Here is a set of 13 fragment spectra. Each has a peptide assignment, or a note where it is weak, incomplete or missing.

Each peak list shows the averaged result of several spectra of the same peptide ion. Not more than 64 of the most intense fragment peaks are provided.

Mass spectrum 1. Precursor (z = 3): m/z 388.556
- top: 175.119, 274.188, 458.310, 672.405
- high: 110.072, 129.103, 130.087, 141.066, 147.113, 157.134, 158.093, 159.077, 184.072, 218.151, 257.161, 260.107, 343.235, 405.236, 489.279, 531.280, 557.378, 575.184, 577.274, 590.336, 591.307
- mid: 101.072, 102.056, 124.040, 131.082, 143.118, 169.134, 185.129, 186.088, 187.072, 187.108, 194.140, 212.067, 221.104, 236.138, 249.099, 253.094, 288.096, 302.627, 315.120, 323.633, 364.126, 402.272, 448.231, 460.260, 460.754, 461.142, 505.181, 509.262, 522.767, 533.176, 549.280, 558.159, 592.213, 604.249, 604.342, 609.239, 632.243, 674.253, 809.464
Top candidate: TGQVGHIQPVK
Certainty: probable
Close rivals: none
What each peak is:
110.07  immonium H
159.08  b2+
147.11  y1+
129.10  y1-H2O+
141.07  b2-H2O+
130.09  y1-NH3+
343.24  y3+
131.08  a2+
509.26  b10++
101.07  immonium Q

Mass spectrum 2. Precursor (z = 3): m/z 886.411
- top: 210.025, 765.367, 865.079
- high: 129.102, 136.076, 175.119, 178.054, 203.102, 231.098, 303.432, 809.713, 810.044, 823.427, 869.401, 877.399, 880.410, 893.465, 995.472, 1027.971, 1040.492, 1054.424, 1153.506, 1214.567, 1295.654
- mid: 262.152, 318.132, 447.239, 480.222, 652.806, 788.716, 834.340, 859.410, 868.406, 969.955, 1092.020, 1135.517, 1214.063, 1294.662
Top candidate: TESASKDN(deam)GYVLSTYM(ox)KPGYWSR
Certainty: confident
Close rivals: none
What each peak is:
765.37  y6+
865.08  precursor-CH4SO+++
810.04  y21+++ isotope
231.10  b2+
136.08  immonium Y
880.41  precursor-H2O+++
203.10  a2+
1153.51  b11+
175.12  y1+
995.47  b18++
1214.57  y21++ isotope
893.47  y7+
1054.42  b10+
1040.49  y8+
809.71  y21+++
1135.52  b11-H2O+
969.96  y16++
652.81  y10++
1214.06  y21++
834.34  b8+
318.13  b3+
262.15  y2+
447.24  y7++

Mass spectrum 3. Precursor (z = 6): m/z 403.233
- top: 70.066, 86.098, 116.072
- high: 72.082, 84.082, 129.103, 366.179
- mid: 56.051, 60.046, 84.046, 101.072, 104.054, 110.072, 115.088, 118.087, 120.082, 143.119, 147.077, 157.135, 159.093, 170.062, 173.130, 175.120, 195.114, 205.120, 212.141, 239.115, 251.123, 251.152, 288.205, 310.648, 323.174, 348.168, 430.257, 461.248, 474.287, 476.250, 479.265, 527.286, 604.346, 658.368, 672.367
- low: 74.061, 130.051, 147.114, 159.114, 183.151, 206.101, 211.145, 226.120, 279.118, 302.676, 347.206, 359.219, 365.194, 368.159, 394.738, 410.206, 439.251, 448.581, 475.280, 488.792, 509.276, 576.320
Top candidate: THEPRPLRDGLAVLAALKETAR
Certainty: probable
Close rivals: none
What each peak is:
86.10  immonium L/I
70.07  immonium P
72.08  immonium V
84.08  immonium K-NH3
110.07  immonium H
84.05  immonium E-H2O
476.25  y4+
175.12  y1+
672.37  b12++
430.26  y8++
604.35  y5+
239.12  b2+
302.68  y5++
448.58  b12+++
347.21  y3+
368.16  b3+
359.22  y6++
394.74  y7++
74.06  a1+

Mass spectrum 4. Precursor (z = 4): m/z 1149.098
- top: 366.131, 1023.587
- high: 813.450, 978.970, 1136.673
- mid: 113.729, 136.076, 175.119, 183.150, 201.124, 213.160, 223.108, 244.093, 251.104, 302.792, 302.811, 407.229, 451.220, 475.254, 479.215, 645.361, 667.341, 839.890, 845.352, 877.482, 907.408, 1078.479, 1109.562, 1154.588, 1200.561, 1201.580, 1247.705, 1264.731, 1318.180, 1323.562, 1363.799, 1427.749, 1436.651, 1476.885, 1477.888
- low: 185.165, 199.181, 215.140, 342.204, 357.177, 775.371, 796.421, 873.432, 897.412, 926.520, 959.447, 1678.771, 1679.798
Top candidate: SYDLPETTSEAELLELIDALNADNTIDGILVQLPLPAGIDNVK
Certainty: probable
Close rivals: none
What each peak is:
1023.59  y10+
366.13  b3+
813.45  y8+
1136.67  y11+
479.22  b4+
223.11  a2+
251.10  b2+
1247.71  y12-NH3+
1264.73  y12+
1477.89  y14+ isotope
1363.80  y13+
645.36  y6+
451.22  a4+
1436.65  b13+
475.25  y4+
1476.89  y14+
213.16  int LV
136.08  immonium Y
1323.56  b12+
407.23  y8++
907.41  b8+
185.17  int LV-CO
357.18  int AGID
342.20  int LID
1678.77  b15+
215.14  int TI
1679.80  b15+ isotope
796.42  y8-NH3+

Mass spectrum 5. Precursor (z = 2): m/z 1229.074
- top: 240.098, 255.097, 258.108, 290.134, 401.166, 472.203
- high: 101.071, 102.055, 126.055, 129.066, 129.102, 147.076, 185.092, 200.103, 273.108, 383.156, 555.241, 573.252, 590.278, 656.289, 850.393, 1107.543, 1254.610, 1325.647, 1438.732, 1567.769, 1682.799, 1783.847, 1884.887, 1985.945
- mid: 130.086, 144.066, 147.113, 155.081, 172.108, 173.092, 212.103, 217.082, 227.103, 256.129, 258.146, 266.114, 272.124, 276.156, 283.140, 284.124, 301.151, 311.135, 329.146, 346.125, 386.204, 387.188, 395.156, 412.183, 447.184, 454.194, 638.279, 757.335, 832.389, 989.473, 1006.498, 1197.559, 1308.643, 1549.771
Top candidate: (ac)-TEQATTTDELAFTRPYGEQEK
Certainty: confident
Close rivals: none
What each peak is:
255.10  b2-H2O+
401.17  b3+
258.11  int EQ
240.10  int EQ-H2O
472.20  b4+
1325.65  y11+
102.06  immonium E
850.39  y7+
1254.61  y10+
383.16  b3-H2O+
101.07  immonium Q
273.11  b2+
1567.77  y13+
1783.85  y15+
1438.73  y12+
1682.80  y14+
1107.54  y9+
1985.95  y17+
1884.89  y16+
129.10  y1-H2O+
555.24  b5-H2O+
200.10  int QA
573.25  b5+
656.29  b6-H2O+
590.28  y5+
144.07  b1+
283.14  int QAT-H2O
147.11  y1+
454.19  b4-H2O+
130.09  y1-NH3+
1006.50  y8+
387.19  y3-NH3+
258.15  y2-H2O+
311.14  int EQA-H2O
386.20  y3-H2O+
329.15  int EQA
832.39  y7-H2O+
346.13  int TDE
172.11  int QA-CO
301.15  int QAT
447.18  int PYGE
173.09  int AT
276.16  y2+
155.08  int AT-H2O
989.47  y8-NH3+
1549.77  y13-H2O+
757.34  b7-H2O+
217.08  int TD

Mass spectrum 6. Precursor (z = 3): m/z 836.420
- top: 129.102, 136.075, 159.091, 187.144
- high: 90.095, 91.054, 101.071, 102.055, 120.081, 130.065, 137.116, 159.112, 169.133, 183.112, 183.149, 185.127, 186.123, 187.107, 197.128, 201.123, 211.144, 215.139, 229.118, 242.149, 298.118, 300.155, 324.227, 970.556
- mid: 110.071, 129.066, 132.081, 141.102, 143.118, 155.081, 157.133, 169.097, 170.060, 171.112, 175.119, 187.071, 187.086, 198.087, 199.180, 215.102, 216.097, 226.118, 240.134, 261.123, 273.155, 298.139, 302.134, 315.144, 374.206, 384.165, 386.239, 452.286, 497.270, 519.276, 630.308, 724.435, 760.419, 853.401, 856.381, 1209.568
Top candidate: TLSDWDGVWQSVYPLLQSGKLD
Certainty: possible
Close rivals: none
What each peak is:
159.09  immonium W
136.08  immonium Y
187.14  a2+
101.07  immonium Q
215.14  b2+
970.56  y9+
324.23  int PLL
229.12  y2-H2O+
197.13  b2-H2O+
452.29  int PLLQ
519.28  y5+
273.16  int SGK
760.42  y7+
630.31  y6-NH3+
386.24  int SGKL
856.38  b8-H2O+
374.21  int YPL

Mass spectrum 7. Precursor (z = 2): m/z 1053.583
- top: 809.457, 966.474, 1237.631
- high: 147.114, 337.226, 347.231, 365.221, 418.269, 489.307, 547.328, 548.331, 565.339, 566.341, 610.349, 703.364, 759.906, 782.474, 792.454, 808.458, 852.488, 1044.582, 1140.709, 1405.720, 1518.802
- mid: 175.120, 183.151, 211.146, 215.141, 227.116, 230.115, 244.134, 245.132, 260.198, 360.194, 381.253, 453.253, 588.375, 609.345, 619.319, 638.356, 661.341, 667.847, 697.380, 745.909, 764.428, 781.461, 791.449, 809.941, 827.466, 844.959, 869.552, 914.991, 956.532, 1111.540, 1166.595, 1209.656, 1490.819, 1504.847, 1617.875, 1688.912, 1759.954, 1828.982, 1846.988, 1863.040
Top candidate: SRPYLFSN(deam)SLAPAIVAASIK
Certainty: confident
Close rivals: none
What each peak is:
966.47  b8+
1237.63  b11+
1140.71  y12+
759.91  b14++
703.36  b13++
1044.58  precursor-H2O++
347.23  y3+
1518.80  b14+
489.31  y5+
1405.72  b13+
418.27  y4+
147.11  y1+
260.20  y2+
1617.88  b15+
844.96  b16++
588.38  y6+
1759.95  b17+
1688.91  b16+
869.55  y9+
1166.60  b10+
619.32  b11++
227.12  b2-NH3+
1846.99  b18+
381.25  int PAIV
1490.82  a14+
667.85  b12++
1863.04  y18+
1828.98  b18-H2O+
230.12  int AAS
914.99  b18-H2O++

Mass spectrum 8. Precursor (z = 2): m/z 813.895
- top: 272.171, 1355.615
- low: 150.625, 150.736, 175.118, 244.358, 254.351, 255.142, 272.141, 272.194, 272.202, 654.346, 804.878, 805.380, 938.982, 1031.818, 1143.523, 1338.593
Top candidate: SRQAEKEGQEPDPR
Certainty: possible
Close rivals: none
What each peak is:
272.17  y2+
1355.62  b12+
175.12  y1+
805.38  precursor-NH3++
1338.59  b12-NH3+
1143.52  b10+
804.88  precursor-H2O++
255.14  y2-NH3+

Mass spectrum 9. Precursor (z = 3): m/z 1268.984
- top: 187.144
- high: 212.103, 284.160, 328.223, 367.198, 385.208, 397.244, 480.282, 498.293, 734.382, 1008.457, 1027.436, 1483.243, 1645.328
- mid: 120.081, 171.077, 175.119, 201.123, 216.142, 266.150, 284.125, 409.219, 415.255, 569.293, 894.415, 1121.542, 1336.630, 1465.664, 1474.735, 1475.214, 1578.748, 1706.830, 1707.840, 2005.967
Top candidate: TIISTPNLPLTAADLYDLADKLENTLNC(cam)PVEFSR
Certainty: probable
Close rivals: none
What each peak is:
187.14  a2+
212.10  int PN
1483.24  y26++
328.22  b3+
1645.33  y29++
734.38  y6+
498.29  b5-H2O+
397.24  b4-H2O+
1008.46  y8+
1465.66  y12+
894.42  y7+
120.08  immonium F
409.22  y3+
1707.84  y14+ isotope
1706.83  y14+
569.29  int PLTAAD
1578.75  y13+
1336.63  y11+
1475.21  y26-NH3++ isotope
201.12  int IS
1474.74  y26-NH3++
175.12  y1+
1121.54  y9+
415.26  b4+

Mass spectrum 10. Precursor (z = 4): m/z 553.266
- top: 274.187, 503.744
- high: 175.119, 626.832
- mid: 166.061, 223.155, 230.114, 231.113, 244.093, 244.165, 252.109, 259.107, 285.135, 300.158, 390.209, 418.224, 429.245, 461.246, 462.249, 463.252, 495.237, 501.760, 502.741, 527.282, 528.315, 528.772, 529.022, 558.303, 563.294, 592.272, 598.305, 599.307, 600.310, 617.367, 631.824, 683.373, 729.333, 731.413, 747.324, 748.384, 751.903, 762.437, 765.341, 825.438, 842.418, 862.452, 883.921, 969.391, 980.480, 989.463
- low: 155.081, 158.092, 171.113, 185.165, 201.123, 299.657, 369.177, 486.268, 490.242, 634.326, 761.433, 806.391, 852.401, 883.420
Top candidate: TQNH(ph)FHIHISC(cam)IRPDVR
Certainty: confident
Close rivals: none
What each peak is:
274.19  y2+
175.12  y1+
626.83  y10++
558.30  y9++
418.22  y10+++
501.76  y8++
751.90  y12++
527.28  int C(cam)IRP
529.02  precursor-H3PO4++++ isotope
528.77  precursor-H3PO4++++
230.11  b2+
683.37  y11++
825.44  y13++
158.09  y1-NH3+
486.27  y4+

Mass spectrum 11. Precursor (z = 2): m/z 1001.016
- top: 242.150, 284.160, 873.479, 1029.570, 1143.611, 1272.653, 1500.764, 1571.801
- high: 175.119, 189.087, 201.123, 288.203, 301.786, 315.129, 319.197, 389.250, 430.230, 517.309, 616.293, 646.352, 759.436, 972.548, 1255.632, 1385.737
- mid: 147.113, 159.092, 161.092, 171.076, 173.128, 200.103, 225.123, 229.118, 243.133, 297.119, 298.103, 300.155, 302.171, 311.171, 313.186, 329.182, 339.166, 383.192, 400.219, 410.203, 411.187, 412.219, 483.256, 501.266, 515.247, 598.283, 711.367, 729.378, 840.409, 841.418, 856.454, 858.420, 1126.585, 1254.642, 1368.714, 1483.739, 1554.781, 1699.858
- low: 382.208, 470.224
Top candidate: TSLQADLENGVNLEQTIR
Certainty: confident
Close rivals: none
What each peak is:
1143.61  y10+
1272.65  y11+
873.48  y7+
1029.57  y9+
1500.76  y13+
1571.80  y14+
284.16  b3-H2O+
242.15  int LQ
175.12  y1+
1385.74  y12+
517.31  y4+
646.35  y5+
389.25  y3+
759.44  y6+
315.13  int QAD
430.23  b4+
189.09  b2+
972.55  y8+
616.29  b6+
1255.63  y11-NH3+
201.12  int SL
288.20  y2+
501.27  b5+
302.17  b3+
200.10  int QA
1126.59  y10-NH3+
329.18  int SLQ
598.28  b6-H2O+
1483.74  y13-NH3+
1554.78  y14-NH3+
483.26  b5-H2O+
1254.64  y11-H2O+
1699.86  y15+
161.09  a2+
171.08  b2-H2O+
173.13  int SL-CO
412.22  b4-H2O+
729.38  b7+
400.22  int SLQA
856.45  y7-NH3+
243.13  int LE
711.37  b7-H2O+
313.19  int LQA
311.17  int SLQ-H2O
858.42  b8+
300.16  int ADL
840.41  b8-H2O+
1368.71  y12-NH3+
225.12  int LE-H2O
229.12  int DL

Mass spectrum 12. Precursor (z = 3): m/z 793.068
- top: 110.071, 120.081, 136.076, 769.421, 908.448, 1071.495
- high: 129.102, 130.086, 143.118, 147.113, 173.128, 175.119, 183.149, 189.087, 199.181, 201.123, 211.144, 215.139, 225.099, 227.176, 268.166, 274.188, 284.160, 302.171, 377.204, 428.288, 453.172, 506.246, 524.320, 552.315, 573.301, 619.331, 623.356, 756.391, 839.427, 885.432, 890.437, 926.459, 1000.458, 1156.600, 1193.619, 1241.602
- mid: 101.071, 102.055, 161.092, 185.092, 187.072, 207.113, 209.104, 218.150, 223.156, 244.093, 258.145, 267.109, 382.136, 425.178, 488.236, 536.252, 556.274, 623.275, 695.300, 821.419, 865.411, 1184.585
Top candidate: TSLLHADTSPLGLADEHIETEK
Certainty: confident
Close rivals: none
What each peak is:
110.07  immonium H
1071.50  y9+
908.45  b9-H2O+
926.46  b9+
147.11  y1+
1241.60  y11+
129.10  y1-H2O+
284.16  b3-H2O+
1000.46  y8+
130.09  y1-NH3+
183.15  int PL-CO
1193.62  b12+
506.25  y4+
756.39  y6+
552.32  b5+
619.33  y5+
199.18  int LL-CO
377.20  y3+
302.17  b3+
623.36  b6+
885.43  y7+
268.17  int PLG
201.12  int SL
189.09  b2+
173.13  int SL-CO
227.18  int LL
211.14  int PL
453.17  int ADEH
524.32  a5+
839.43  b8+
209.10  int HA
1184.59  y10+
382.14  int DEH
258.15  y2-H2O+
102.06  immonium E
185.09  int SP
267.11  int EH
488.24  y4-H2O+
161.09  a2+
187.07  int AD
821.42  b8-H2O+
425.18  int HADT
536.25  y9++

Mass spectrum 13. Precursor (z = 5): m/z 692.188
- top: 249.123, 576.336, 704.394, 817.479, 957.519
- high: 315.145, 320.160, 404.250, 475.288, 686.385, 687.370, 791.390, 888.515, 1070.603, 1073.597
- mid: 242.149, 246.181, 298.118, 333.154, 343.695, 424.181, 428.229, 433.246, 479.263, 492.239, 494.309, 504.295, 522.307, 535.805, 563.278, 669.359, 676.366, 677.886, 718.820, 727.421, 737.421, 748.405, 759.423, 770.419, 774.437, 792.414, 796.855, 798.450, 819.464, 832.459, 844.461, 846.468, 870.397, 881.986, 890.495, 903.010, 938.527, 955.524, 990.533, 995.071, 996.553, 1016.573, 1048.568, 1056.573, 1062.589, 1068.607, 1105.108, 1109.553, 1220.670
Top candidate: TFAIISHPDAGKTTITEKVLLFGQAIQTAGTVK
Certainty: probable
Close rivals: none
What each peak is:
704.39  y7+
576.34  y6+
249.12  b2+
817.48  y8+
687.37  y7-NH3+
888.52  y9+
320.16  b3+
686.39  y7-H2O+
475.29  y5+
1073.60  y11+
404.25  y4+
1220.67  y12+
433.25  b4+
343.70  y7-H2O++
1016.57  y10+
1056.57  y11-NH3+
246.18  y2+
333.15  int FGQ
770.42  b7+
1062.59  b20++
242.15  int IQ

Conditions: Source species: Escherichia coli. Fragmentation method: HCD.